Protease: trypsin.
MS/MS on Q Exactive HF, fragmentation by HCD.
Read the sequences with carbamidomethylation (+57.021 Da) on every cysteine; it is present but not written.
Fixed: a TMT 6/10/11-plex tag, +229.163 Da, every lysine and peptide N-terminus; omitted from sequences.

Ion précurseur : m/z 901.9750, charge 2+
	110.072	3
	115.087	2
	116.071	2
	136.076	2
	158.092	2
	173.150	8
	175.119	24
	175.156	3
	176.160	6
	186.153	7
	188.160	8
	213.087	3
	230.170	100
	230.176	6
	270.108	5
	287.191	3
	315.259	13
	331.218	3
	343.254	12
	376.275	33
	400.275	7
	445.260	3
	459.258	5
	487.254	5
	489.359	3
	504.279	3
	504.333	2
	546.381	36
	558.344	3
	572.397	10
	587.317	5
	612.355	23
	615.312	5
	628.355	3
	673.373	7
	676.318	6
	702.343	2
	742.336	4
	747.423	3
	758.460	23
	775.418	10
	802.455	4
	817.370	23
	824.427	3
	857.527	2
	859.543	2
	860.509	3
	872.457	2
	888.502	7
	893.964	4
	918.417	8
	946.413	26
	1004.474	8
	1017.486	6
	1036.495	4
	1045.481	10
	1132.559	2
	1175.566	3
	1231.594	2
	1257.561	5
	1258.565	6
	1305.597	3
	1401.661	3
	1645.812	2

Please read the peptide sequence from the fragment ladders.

The precursor is at m/z 901.9750, its charge is 2+, and its neutral mass is 1801.935 Da.

y ions: C-terminus first, starting mass water plus a proton (19.018):
y1 376.275: +357.257 = K(+229.16)
y2 489.359: +113.084 = L/I
y3 546.381: +57.022 = G
y5 758.460: +212.079 = maybe D + P; order not shown
y6 857.527: +99.067 = V
From: last y ion; to: whole peptide (MH+); difference: 945.42 = residues not identified by this step

b-ion series, N-terminus onward, starting at 1.007 (a proton):
b2 487.254: +486.247 = maybe C(+57.02) + P, or E + Q, after taking off the terminal +229.16; order not shown
b3 615.312: +128.058 = Q
b4 702.343: +87.031 = S
b5 817.370: +115.027 = D
b6 946.413: +129.043 = E
b7 1045.481: +99.068 = V
b9 1257.561: +212.080 = maybe D + P; order not shown
Interval from the last b ion to the full peptide (MH+ less H2O): 527.37 = residues not identified by this step

What the steps support is [486.247]QSDEV[212.080]GLK; they leave the rest open. Any L could be I.

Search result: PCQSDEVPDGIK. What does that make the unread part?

- (tmt)-PC(cam): calculated 486.246, observed 486.247
- PD: calculated 212.080, observed 212.080
The peptide's calculated mass is 1801.929 Da.

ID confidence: firm, 99%
Explained peaks:
- intact tag, 230.170
- internal PDG, 270.108
- y1, 376.275
- a2, 459.258
- b2, 487.254
- y2, 489.359
- y3, 546.381
- a3, 587.317
- b3, 615.312
- b4, 702.343
- y5, 758.460
- b5, 817.370
- y6, 857.527
- a6, 918.417
- b6, 946.413
- a7, 1017.486
- b7, 1045.481
- b9, 1257.561
- b9 13C, 1258.565